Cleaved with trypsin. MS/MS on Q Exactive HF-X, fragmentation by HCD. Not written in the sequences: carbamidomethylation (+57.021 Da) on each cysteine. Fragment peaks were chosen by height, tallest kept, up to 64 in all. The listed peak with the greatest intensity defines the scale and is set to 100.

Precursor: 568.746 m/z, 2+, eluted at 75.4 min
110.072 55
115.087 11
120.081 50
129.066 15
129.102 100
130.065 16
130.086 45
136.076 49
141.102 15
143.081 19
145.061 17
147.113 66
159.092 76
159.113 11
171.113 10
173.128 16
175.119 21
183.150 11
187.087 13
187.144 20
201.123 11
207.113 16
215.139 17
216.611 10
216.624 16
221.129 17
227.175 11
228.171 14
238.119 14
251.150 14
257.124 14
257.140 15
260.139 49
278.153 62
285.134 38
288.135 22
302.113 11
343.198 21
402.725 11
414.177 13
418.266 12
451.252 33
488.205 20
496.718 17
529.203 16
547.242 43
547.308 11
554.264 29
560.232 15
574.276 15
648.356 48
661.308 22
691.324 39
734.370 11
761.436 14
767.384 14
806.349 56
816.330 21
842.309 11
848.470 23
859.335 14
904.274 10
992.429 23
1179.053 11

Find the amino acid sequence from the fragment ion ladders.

The 2+ precursor ion, m/z 568.746, has neutral mass 1135.477 Da.

y-ion series, C-terminus onward, starting at 19.018 (water plus a proton):
y1 147.113: +128.095 = K
y2 278.153: +131.040 = M
y4 554.264: +276.111 = perhaps E + F (order unknown)
y5 691.324: +137.060 = H
y6 806.349: +115.025 = D
y7 992.429: +186.080 = W
Subtracting the last y ion from MH+: 144.06 = perhaps G + S (order unknown)

b ions read from the N-terminal end; the starting point is a proton (1.007):
b ion 145.061: +144.054 = perhaps G + S (order unknown)
b ion 859.335: +714.274 = an unassigned stretch
Delta mass, final b ion to full peptide (MH+ minus water): 259.14 = perhaps K + M (order unknown)

Result: [144.054 Da]WDH[276.111 Da]MK, incomplete where a mass is shown.

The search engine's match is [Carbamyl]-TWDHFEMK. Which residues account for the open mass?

144.054 Da is [Carbamyl]-T, whose residues add up to 144.053.
276.111 Da is FE, whose residues add up to 276.111.
Total: 1135.476 Da calculated, 1135.477 Da from the precursor.

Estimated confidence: 0.90
Labelled peaks:
  110.072 immonium H
  120.081 immonium F
  129.102 y1-18
  130.086 y1-17
  145.061 b1
  147.113 y1
  159.092 immonium W
  278.153 y2
  414.177 internal HFE
  488.205 y7-17^2+
  496.718 y7^2+
  529.203 internal DHFE
  554.264 y4
  560.232 prec-17^2+
  691.324 y5
  806.349 y6
  859.335 b6
  992.429 y7